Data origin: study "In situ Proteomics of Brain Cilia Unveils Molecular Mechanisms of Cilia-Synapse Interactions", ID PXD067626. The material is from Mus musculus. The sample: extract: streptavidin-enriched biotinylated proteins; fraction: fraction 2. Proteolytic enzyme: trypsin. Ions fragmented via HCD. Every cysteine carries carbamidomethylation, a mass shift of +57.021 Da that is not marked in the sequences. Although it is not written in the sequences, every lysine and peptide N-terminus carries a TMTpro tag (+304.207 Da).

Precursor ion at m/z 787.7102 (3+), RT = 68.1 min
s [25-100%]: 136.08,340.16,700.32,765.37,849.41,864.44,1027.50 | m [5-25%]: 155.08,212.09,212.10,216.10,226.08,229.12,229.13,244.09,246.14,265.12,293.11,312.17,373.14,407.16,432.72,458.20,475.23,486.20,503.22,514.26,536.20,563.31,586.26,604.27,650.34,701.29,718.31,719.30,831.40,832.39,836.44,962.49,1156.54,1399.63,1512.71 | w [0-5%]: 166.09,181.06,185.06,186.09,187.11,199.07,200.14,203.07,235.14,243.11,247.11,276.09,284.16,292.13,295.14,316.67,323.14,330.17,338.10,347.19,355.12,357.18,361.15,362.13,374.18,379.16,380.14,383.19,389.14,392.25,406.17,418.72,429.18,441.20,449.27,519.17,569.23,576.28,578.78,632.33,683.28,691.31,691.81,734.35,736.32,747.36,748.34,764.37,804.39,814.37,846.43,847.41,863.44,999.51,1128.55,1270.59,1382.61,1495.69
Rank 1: SGNSDVYENEIPGGQYTNL
Estimated probability: 99%
Elemental formula: C95[13C]7H154N24[15N]2O38
Error: -0.2 ppm
Explained intensity: 77%
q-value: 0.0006
Measured neutral mass: 2360.109 Da
Specificity: one end was not made by the enzyme
Stretches of unproven order: P12-Y16, N18-L19
Peak annotations:
y2 +NL: 246.14
y3 +T: 347.19
y8: 849.41
y9 +I: 962.49
b1 +S: 392.25
b2 +G: 449.27
b3 +N: 563.31
b4 +S: 650.34
b5 +D: 765.37
b6 +V: 864.44
b7 +Y: 1027.50
b8 +E: 1156.54
b9 +N: 1270.59
b10 +E: 1399.63
b11 +I: 1512.71
y2-NH3: 229.12
y3-NH3: 330.17
y7-H2O: 734.35
y8-H2O: 831.40
y8-NH3: 832.39
b4-H2O: 632.33
b5-H2O: 747.36
b5-NH3: 748.34
b6-H2O: 846.43
b6-NH3: 847.41
b10-NH3: 1382.61
b11-NH3: 1495.69
a6: 836.44
a7: 999.51
a8: 1128.55
internal PG: 155.08
internal SD-H2O: 185.06
internal GQ: 186.09
internal SD: 203.07
internal PGG: 212.10
internal TN: 216.10
internal EN-H2O: 226.08
internal GGQ: 243.11
internal EN: 244.09
internal YT-H2O: 247.11
internal YT: 265.12
internal QY: 292.13
internal YE: 293.11
internal PGGQ: 340.16
internal ENE-H2O: 355.12
internal NEI: 357.18
internal YTN-H2O: 361.15
internal ENE: 373.14
internal YTN: 379.16
internal YEN-H2O: 389.14
internal GGQY: 406.17
internal YEN: 407.16
internal PGGQY: 503.22
internal YENE: 536.20
internal PGGQYT: 604.27
Imm-Y: 136.08